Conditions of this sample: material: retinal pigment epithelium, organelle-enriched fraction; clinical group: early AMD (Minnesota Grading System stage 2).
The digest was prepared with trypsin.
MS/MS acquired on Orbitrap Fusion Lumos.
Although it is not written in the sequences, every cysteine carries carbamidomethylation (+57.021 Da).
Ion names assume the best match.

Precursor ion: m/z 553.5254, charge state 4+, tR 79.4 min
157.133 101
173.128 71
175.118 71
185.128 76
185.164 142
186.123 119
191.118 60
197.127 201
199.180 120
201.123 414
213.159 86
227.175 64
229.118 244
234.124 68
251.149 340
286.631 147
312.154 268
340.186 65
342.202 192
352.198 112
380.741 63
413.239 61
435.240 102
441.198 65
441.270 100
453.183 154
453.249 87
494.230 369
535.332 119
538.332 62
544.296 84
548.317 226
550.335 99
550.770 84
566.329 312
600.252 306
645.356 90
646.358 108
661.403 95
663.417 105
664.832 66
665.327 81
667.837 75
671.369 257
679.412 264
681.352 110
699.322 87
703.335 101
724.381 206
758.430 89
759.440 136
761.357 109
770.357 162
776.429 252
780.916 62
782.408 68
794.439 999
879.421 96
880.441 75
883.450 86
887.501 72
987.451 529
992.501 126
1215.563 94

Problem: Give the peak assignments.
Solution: 761.357 y6, 987.451 y8, 494.230 y8++, 550.770 y9++, 1215.563 y10, 664.832 y11++, 453.183 b4, 600.252 b5, 699.322 b6, 770.357 b7, 340.186 int LPE, 342.202 int ILD, 413.239 int AILD

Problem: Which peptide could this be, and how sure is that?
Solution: SHNNFVAILDLPEGEHQYK
Match confidence: firm, 99%